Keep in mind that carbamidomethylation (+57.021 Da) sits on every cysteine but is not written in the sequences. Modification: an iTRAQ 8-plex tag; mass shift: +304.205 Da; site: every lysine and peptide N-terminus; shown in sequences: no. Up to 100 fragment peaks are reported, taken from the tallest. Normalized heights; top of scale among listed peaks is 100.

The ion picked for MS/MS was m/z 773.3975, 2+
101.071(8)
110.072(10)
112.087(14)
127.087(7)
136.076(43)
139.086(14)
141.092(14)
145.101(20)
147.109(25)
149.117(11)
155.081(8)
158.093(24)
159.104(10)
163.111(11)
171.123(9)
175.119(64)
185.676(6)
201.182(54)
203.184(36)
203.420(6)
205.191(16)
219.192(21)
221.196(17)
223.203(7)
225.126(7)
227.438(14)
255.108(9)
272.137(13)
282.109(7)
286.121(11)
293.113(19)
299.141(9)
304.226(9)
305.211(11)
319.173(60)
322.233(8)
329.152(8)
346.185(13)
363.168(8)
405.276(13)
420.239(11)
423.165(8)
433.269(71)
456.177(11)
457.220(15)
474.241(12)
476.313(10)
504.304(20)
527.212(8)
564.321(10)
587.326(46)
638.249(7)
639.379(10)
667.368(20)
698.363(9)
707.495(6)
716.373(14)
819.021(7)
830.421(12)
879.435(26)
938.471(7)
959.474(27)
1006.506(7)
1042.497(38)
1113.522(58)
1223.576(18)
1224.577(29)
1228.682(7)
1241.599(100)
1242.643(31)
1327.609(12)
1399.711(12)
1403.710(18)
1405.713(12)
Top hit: QAYYELQGNR (0.99)
Modified residues: only the fixed ones | Elemental formula: C61[13C]7H104N19[15N]O21 | Calculated monoisotopic mass: 1544.7890 Da | Share of listed intensity explained: 46% | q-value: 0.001 | Measured neutral mass: 1544.780 Da
Fragment ions: imm(Q) = 101.071, imm(R-17) = 112.087, imm(Y) = 136.076, y1-17 = 158.093, y1 = 175.119, y2-17 = 272.137, internal YE = 293.113, cleaved tag = 305.211, y3-17 = 329.152, y3 = 346.185, a1 = 405.276, b1 = 433.269, internal YYE = 456.177, y4-17 = 457.220, y4 = 474.241, a2 = 476.313, b2 = 504.304, internal AYYE = 527.212, y5 = 587.326, a3 = 639.379, b3 = 667.368, y6-18 = 698.363, y6 = 716.373, b4 = 830.421, y7 = 879.435, b5 = 959.474, y8 = 1042.497, y9 = 1113.522

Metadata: Organism: Capra hircus. Sample details: strain: Anhui white goat; material: ovary; itraq mix: prepubertal and pubertal ovaries. Proteins were digested with trypsin. Run on Q Exactive HF.